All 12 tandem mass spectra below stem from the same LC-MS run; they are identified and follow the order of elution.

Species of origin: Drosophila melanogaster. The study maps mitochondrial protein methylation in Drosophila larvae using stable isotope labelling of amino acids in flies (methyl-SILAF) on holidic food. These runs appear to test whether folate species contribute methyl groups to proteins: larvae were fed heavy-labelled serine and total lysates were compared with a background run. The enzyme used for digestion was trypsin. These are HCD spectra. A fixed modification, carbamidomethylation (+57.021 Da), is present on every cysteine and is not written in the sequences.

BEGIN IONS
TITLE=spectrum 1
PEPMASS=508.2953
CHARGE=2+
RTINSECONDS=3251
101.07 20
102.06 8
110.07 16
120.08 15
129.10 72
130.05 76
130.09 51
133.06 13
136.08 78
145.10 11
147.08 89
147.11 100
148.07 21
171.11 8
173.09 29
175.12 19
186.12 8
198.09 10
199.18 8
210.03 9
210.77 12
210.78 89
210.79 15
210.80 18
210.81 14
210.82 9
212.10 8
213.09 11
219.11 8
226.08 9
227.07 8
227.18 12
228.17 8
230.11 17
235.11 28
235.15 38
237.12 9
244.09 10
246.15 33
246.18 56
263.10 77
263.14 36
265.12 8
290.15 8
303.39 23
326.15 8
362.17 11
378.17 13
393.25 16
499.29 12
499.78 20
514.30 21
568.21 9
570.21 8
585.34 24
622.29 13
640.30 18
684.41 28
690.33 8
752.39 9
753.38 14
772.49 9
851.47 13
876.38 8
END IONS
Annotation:
  147.11 y1
  129.10 y1-H2O
  246.18 y2
  130.09 y1-NH3
  101.07 a1
  499.78 p-NH3(2+)
  640.30 b6-NH3
  753.38 b7-NH3
  851.47 b8-H2O
  499.29 p-H2O(2+)
  244.09 b2
  772.49 y7
  752.39 b7-H2O
  226.08 b2-H2O
  227.07 b2-NH3
  228.17 y2-H2O
Likeliest peptide: QDDGKLLVK (0.90)
Error: +5.0 ppm
Cleavages seen: 3 of 8
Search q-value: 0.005
From protein: Thioredoxin reductase 1, mitochondrial (Trxr1, P91938)
Residues: 361-369

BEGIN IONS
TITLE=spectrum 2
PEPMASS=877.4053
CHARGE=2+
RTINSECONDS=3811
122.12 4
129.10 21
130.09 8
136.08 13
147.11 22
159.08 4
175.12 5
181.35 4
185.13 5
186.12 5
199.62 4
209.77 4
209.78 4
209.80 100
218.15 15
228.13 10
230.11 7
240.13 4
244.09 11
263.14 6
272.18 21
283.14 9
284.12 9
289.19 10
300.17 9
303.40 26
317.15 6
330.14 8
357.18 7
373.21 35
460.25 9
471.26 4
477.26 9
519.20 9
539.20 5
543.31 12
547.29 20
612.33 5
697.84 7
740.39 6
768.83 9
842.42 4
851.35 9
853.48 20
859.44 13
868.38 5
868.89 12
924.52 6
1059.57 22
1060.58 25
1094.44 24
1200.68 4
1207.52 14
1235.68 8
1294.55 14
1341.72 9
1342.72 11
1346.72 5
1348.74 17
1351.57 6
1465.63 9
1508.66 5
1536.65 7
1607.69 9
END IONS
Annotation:
  1094.44 b9
  147.11 y1
  129.10 y1-H2O
  547.29 y6
  218.15 y2
  1207.52 b10
  1294.55 b11
  868.89 p-NH3(2+)
  289.19 y3
  1607.69 b15
  460.25 y5
  851.35 b7
  768.83 b14(2+)
  1465.63 b13
  519.20 b4
  130.09 y1-NH3
  330.14 internal-SGNA
  357.18 internal-NEL
  1536.65 b14
  1351.57 b12
  1508.66 a14
  539.20 b9-NH3(2+)
Likeliest peptide: SCRDFANNELSGNAAK (0.99)
Error: +6.3 ppm
Cleavages seen: 9 of 15
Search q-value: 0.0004
From protein: Short-chain specific acyl-CoA dehydrogenase, mitochondrial (Arc42, Q9VDT1)
Residues: 37-52

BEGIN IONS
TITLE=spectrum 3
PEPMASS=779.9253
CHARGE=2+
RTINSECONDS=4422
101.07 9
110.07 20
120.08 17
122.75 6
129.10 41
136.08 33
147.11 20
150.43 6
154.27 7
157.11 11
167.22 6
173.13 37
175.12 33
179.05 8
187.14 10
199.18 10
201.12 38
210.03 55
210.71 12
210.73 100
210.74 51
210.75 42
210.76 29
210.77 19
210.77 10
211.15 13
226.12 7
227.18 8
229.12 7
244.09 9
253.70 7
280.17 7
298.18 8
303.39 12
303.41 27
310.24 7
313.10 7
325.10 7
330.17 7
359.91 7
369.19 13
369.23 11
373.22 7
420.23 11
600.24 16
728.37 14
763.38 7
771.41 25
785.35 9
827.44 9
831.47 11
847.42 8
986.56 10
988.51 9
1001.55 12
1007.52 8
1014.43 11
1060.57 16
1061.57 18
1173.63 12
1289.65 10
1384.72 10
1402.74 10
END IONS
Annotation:
  136.08 Y immonium
  175.12 y1
  771.41 p-NH3(2+)
  728.37 y7
  369.19 y3-NH3
  1173.63 b11
  831.47 b7
  157.11 y1-H2O
  1289.65 y12
  1384.72 b13
  1402.74 y13
  827.44 y8
Likeliest peptide: RIYGEIVPSASPNR (0.90)
Error: +6.2 ppm
Cleavages seen: 6 of 13
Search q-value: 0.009
From protein: Succinate-semialdehyde dehydrogenase (Ssadh, Q9VBP6)
Residues: 146-159

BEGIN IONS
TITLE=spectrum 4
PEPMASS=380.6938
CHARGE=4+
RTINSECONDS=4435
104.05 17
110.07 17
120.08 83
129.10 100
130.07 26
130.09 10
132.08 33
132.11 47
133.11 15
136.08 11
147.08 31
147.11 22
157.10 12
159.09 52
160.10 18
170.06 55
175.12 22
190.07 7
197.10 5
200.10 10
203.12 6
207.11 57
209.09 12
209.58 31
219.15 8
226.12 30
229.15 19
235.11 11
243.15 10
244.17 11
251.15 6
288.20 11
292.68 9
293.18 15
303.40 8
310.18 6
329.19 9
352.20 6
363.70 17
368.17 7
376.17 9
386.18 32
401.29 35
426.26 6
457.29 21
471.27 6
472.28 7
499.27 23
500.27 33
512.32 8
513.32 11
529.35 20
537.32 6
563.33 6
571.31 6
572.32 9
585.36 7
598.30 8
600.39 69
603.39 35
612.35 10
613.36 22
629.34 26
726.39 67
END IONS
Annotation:
  129.10 y1-H2O
  120.08 F immonium
  726.39 y7
  159.09 W immonium
  629.34 y6
  147.11 y1
  457.29 y4
  229.15 y4(2+)
  104.05 M immonium
  363.70 y7(2+)
  244.17 y2
  130.09 y1-NH3
  572.32 y5
Likeliest peptide: WSFMNKPGDGRPK (0.99)
Error: +3.9 ppm
Cleavages seen: 6 of 12
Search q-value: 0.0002
From protein: NADH dehydrogenase [ubiquinone] flavoprotein 1, mitochondrial (ND-51, Q9VMI3)
Residues: 114-126

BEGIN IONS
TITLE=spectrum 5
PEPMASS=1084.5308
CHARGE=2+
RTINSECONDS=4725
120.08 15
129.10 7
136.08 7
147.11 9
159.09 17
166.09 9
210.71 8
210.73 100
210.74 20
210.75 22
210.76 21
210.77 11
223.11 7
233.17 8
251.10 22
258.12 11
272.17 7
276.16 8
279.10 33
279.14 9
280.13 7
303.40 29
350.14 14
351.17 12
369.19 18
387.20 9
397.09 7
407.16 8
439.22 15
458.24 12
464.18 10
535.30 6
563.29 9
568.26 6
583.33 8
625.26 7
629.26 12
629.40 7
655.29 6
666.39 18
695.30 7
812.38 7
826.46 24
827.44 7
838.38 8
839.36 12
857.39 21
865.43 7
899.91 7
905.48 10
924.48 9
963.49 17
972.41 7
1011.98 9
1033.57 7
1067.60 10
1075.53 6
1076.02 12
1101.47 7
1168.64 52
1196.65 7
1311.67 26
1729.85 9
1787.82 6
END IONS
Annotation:
  1311.67 b11
  826.46 b7
  857.39 y7
  439.22 y3
  1076.02 p-NH3(2+)
  1067.60 b9
  147.11 y1
  1729.85 b15
  583.33 b5
  276.16 y2
  129.10 y1-H2O
  972.41 y8
  136.08 Y immonium
  1196.65 b10
  865.43 b15(2+)
  1101.47 y9
  655.29 y5
  568.26 y4
  1075.53 p-H2O(2+)
Likeliest peptide: RANQIKDQIEDTTSEYEK (0.99)
Error: +3.6 ppm
Cleavages seen: 10 of 17
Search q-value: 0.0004
From protein: Heat shock protein 60A (Hsp60A, O02649)
Residues: 366-383

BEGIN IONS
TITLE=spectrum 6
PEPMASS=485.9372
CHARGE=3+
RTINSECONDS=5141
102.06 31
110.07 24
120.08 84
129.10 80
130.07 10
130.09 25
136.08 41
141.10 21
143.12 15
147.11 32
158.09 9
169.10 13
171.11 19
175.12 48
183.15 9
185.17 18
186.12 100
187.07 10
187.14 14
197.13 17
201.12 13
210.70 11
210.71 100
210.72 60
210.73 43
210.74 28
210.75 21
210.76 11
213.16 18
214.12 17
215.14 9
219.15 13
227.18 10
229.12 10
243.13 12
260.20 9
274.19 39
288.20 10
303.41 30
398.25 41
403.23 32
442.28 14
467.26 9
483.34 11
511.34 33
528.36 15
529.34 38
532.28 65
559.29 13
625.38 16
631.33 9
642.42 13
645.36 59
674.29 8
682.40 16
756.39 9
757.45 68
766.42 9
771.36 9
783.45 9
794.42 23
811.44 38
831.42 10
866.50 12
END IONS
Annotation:
  532.28 y4
  645.36 y5
  175.12 y1
  398.25 b4
  274.19 y2
  811.44 b8
  511.34 b5
  403.23 y3
  102.06 E immonium
  794.42 b8-NH3
  625.38 b6
  682.40 b7
  483.34 a5
  831.42 y7
  783.45 a8
  158.09 y1-NH3
  756.39 y6-H2O
Likeliest peptide: RLAGLNGELEEVR (0.99)
Error: +3.9 ppm
Cleavages seen: 9 of 12
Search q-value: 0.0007
From protein: Paramyosin, long form (Prm, P35415)
Residues: 607-619

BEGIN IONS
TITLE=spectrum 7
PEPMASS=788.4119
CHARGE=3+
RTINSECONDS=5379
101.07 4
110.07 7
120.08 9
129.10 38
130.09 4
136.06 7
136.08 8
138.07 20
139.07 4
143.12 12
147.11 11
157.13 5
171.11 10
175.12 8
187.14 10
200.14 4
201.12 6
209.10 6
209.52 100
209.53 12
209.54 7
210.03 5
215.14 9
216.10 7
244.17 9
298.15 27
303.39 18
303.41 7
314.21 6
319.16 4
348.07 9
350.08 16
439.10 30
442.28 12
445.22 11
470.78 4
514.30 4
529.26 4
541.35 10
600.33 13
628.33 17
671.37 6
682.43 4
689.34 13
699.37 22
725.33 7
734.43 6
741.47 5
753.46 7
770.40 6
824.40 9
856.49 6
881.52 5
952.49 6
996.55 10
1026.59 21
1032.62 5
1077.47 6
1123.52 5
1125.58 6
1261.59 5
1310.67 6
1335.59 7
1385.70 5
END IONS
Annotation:
  129.10 y1-H2O
  147.11 y1
  996.55 b9
  120.08 F immonium
  824.40 y7
  753.46 b7
  725.33 y6
  1125.58 b10
  952.49 y8
  770.40 b14(2+)
  1310.67 b12
  881.52 b8
  130.09 y1-NH3
  319.16 y3
  682.43 b6
  101.07 Q immonium
Likeliest peptide: LIRGELAQDEANTKVFCVGDK (0.90)
Error: +7.9 ppm
Cleavages seen: 11 of 20
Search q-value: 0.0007
From protein: ATP synthase subunit gamma, mitochondrial (ATPsyngamma, O01666)
Residues: 115-135

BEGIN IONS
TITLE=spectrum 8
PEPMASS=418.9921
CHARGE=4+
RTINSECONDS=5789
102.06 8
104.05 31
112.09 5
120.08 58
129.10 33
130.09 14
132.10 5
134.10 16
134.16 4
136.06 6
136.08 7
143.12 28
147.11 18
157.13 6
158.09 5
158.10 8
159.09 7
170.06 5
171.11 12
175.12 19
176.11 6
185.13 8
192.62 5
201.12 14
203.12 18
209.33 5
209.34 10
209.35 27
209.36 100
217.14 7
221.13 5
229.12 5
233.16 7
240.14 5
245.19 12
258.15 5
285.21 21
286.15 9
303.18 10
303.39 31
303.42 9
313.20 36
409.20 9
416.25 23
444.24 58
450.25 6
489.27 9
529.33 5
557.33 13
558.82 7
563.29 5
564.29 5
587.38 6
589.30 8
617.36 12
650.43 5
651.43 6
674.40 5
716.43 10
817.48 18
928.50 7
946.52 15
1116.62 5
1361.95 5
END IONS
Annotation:
  444.24 b4
  313.20 b3
  129.10 y1-H2O
  104.05 M immonium
  416.25 a4
  285.21 a3
  147.11 y1
  817.48 y7
  946.52 y8
  130.09 y1-NH3
  557.33 b5
  617.36 y5
  716.43 y6
  489.27 y4
  102.06 E immonium
  558.82 y10(2+)
  928.50 y8-H2O
  529.33 a5
  112.09 R-NH3 immonium
  1116.62 y10
Likeliest peptide: RGVMLAVETVKDNLK (0.99)
Error: +3.1 ppm
Cleavages seen: 9 of 14
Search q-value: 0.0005
From protein: Heat shock protein 60A (Hsp60A, O02649)
Residues: 138-152

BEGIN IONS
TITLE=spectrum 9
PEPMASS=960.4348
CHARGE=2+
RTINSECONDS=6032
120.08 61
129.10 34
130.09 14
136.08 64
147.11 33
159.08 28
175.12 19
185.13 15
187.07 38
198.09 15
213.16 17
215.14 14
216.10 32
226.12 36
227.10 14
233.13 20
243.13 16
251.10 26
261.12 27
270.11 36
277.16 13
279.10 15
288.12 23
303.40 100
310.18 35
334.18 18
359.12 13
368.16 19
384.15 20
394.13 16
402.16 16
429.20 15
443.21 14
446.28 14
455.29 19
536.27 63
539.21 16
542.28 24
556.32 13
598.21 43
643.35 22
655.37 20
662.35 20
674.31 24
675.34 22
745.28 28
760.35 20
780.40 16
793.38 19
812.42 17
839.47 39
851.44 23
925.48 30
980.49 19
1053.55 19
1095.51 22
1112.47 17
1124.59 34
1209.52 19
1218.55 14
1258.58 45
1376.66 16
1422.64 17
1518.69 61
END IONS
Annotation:
  136.08 Y immonium
  120.08 F immonium
  1518.69 y12
  1258.58 y10
  187.07 b2
  270.11 b3-H2O
  310.18 y2
  129.10 y1-H2O
  147.11 y1
  159.08 a2
  288.12 b3
  851.44 y7
  1095.51 y9
  643.35 y5
  384.15 b4-H2O
  980.49 y8
  334.18 internal-SFV
  780.40 y6
  539.21 internal-PYYD
  402.16 b4
  130.09 y1-NH3
  556.32 y4
Likeliest peptide: DATNPYYDEAHSFVYK (0.99)
Error: +9.2 ppm
Cleavages seen: 12 of 15
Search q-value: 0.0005
From protein: Glutathione S transferase T1 (GstT1, Q7K0B6)
Residues: 203-218

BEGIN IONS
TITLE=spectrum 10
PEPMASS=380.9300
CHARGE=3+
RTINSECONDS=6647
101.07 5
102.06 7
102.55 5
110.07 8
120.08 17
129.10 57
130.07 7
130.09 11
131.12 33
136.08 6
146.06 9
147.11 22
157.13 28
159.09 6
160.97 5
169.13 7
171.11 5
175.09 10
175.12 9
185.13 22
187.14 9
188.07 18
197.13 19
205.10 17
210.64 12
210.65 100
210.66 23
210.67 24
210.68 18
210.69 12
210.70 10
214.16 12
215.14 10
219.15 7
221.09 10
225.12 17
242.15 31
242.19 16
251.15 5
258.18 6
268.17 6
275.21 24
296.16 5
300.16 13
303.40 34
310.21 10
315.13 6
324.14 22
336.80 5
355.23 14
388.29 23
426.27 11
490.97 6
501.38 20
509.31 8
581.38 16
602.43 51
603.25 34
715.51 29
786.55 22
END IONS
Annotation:
  129.10 y1-H2O
  602.43 y5
  242.15 b2
  715.51 y6
  275.21 y2
  388.29 y3
  147.11 y1
  786.55 y7
  501.38 y4
  225.12 b2-NH3
  355.23 b3
  214.16 a2
  426.27 b4
  130.09 y1-NH3
  258.18 y2-NH3
  101.07 Q immonium
Likeliest peptide: LQLALTLLKK (0.99)
Error: +3.5 ppm
Cleavages seen: 8 of 9
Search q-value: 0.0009
From protein: Lon protease homolog, mitochondrial (Lon, Q7KUT2)
Residues: 400-409

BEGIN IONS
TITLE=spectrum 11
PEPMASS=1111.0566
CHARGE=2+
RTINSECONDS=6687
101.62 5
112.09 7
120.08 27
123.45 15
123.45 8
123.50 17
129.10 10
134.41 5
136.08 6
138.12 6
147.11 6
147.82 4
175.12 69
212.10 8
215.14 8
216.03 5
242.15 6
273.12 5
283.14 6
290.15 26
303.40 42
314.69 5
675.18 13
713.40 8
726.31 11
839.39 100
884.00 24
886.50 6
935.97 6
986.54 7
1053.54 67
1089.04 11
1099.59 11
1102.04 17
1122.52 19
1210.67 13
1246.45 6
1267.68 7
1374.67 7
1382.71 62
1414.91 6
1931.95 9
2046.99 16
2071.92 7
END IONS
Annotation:
  839.39 y7
  175.12 y1
  1053.54 y19(2+)
  1382.71 b13
  120.08 F immonium
  290.15 y2
  1122.52 y10
  1102.04 p-H2O(2+)
  2046.99 b19
  1099.59 b10
  726.31 y6
  1931.95 b18
  212.10 internal-PN
  215.14 internal-TI
  1374.67 y12-NH3
  1267.68 b12
  112.09 R-NH3 immonium
  935.97 y17-NH3(2+)
  136.08 Y immonium
  283.14 internal-PNA
  273.12 y2-NH3
Likeliest peptide: DAFPNATIIRPADIYGSEDR (0.90)
Error: +7.9 ppm
Cleavages seen: 7 of 19
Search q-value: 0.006

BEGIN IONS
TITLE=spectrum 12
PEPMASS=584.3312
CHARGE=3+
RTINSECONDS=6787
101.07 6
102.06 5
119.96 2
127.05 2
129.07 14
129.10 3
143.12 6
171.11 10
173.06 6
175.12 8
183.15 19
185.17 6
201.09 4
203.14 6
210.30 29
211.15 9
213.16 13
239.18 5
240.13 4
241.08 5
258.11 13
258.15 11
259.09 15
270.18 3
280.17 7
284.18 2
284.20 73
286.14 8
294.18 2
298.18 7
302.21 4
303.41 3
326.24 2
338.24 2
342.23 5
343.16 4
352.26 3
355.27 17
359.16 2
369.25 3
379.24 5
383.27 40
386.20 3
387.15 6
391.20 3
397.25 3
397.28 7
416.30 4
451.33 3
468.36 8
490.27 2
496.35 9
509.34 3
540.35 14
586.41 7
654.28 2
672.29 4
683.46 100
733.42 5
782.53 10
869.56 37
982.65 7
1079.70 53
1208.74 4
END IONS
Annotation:
  683.46 y6
  284.20 internal-GLL
  1079.70 y10
  869.56 y8
  183.15 internal-PI-CO
  355.27 internal-LLK
  259.09 internal-EE
  540.35 y10(2+)
  129.07 internal-GA
  258.11 internal-GAE
  258.15 a3
  782.53 y7
  171.11 internal-GI
  211.15 internal-PI
  175.12 y1
  286.14 b3
  982.65 y9
  586.41 y5
  280.17 internal-PIS-H2O
  298.18 internal-PIS
  173.06 b2
  143.12 internal-GI-CO
  101.07 internal-GA-CO
  387.15 internal-GAEE
  102.06 E immonium
  342.23 y6(2+)
  241.08 internal-EE-H2O
  733.42 y14(2+)
  1208.74 y11
  672.29 b7
  416.30 y3
  343.16 b4
  201.09 internal-AE
  397.25 internal-PISV
  509.34 internal-PGLLK
  654.28 b7-H2O
Likeliest peptide: DGIGAEEPISVPGLLKR (0.99)
Error: +5.3 ppm
Cleavages seen: 12 of 16
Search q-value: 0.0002
From protein: Very long-chain-fatty-acid--CoA ligase bubblegum (bgm, Q9V3S9)
Residues: 38-54